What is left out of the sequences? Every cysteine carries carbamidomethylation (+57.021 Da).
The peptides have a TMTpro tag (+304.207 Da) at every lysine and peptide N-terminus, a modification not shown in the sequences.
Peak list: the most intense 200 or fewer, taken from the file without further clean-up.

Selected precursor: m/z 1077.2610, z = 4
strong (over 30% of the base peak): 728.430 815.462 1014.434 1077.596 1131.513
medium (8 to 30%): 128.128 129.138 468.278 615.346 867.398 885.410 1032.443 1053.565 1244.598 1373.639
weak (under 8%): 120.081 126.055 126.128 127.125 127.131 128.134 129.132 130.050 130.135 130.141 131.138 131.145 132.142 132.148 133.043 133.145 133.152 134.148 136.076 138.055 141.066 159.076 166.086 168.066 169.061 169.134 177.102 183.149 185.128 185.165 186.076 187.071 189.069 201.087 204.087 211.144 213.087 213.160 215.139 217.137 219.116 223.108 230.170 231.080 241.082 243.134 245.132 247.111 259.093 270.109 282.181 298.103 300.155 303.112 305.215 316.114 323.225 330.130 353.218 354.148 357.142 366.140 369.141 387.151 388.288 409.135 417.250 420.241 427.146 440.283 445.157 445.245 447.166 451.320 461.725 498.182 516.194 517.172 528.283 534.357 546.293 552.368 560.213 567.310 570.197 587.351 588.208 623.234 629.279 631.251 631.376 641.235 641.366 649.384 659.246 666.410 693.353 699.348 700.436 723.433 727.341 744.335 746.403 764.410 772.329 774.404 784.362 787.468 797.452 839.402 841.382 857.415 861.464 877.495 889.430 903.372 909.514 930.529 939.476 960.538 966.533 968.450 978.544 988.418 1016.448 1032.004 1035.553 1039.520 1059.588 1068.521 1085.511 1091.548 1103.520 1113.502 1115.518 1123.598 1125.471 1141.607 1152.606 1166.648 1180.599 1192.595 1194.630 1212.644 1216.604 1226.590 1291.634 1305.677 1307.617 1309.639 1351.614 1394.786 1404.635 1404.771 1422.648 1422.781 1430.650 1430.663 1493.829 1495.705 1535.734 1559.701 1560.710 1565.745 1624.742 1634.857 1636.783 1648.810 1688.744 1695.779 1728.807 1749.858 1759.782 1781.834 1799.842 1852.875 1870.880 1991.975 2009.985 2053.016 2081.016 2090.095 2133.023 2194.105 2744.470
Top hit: DFCGTM(ox)VIEGEEAPIAYTLDDTKPDGSCAAIMGF (confidence 99%)
Modifications: oxidation on M6 | Formula: C174[13C]14H291N39[15N]4O63S4 | Monoisotopic mass: 4305.0123 Da | Mass error: +0.6 ppm | Matched intensity: 51% | Cleavages seen: 17 of 33 | Source protein: Amine oxidase [flavin-containing] B (Maob, P19643) | Residues: 310-343 | Taxon: Rattus norvegicus | Stretches of unproven order: P14-K23, P24-I31
Fragment matches: 120.081 = imm(F), 126.128 = reporter ion, 127.125 = reporter ion, 127.131 = reporter ion, 128.128 = reporter ion, 128.134 = reporter ion, 129.132 = reporter ion, 129.138 = reporter ion, 130.135 = reporter ion, 130.141 = reporter ion, 131.138 = reporter ion, 131.145 = reporter ion, 132.142 = reporter ion, 132.148 = reporter ion, 133.043 = imm(C(cam)), 133.145 = reporter ion, 133.152 = reporter ion, 134.148 = reporter ion, 136.076 = imm(Y), 141.066 = int. GT-H2O, 159.076 = int. GT, 166.086 = y1, 169.061 = int. EG-H2O, 183.149 = int. PI-CO, 185.128 = int. IA, 185.165 = int. VI-CO, 187.071 = int. EG, 189.069 = int. MG, 201.087 = int. EA, 211.144 = int. PI, 213.087 = int. PD, 213.160 = int. VI, 215.139 = int. TL, 217.137 = int. IM-CO, 219.116 = int. M(ox)V-CO, 223.108 = y2, 241.082 = int. EE-H2O, 243.134 = int. IE, 245.132 = int. IM, 247.111 = int. M(ox)V, 259.093 = int. EE, 270.109 = int. PDG, 282.181 = int. API, 298.103 = int. EGE-H2O, 300.155 = int. IEG, 303.112 = int. CAA, 305.215 = tag ion, 316.114 = int. EGE, 330.130 = int. EEA, 353.218 = int. APIA, 354.148 = y3, 357.142 = int. PDGS, 387.151 = int. GEEA, 420.241 = b1, 445.157 = int. EGEE, 445.245 = int. PIAY, 517.172 = int. PDGSC, 534.357 = int. TK, 546.293 = int. PIAYT, 567.310 = b2, 588.208 = int. PDGSCA, 631.376 = int. DTK-H2O, 649.384 = int. DTK, 699.348 = a3, 727.341 = b3, 764.410 = int. DDTK, 784.362 = b4, 857.415 = a5, 867.398 = b5-H2O, 885.410 = b5, 968.450 = b6-CH4SO, 1014.434 = b6-H2O, 1032.443 = b6, 1103.520 = a7, 1113.502 = b7-H2O, 1125.471 = y11, 1131.513 = b7, 1180.599 = b8-CH4SO, 1216.604 = y20-H2O++, 1226.590 = b8-H2O, 1244.598 = b8, 1309.639 = y22++, 1373.639 = b9, 1430.663 = b10, 1495.705 = b11-CH4SO, 1559.701 = b11, 1560.710 = b11 M+1, 1624.742 = b12-CH4SO, 1688.744 = b12, 1695.779 = b13-CH4SO, 1759.782 = b13, 1781.834 = y31-NH3++

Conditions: Organism(s): Rattus norvegicus. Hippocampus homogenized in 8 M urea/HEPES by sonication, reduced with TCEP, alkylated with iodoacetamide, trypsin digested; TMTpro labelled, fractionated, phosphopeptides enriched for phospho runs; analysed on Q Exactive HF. Experimental condition: material: hippocampus; time: young adult (8 weeks old at start); tmt mix: ethanol gavage and water gavage rats; fraction: 16. The protein sample was treated with trypsin for digestion. Instrument used: Q Exactive HF.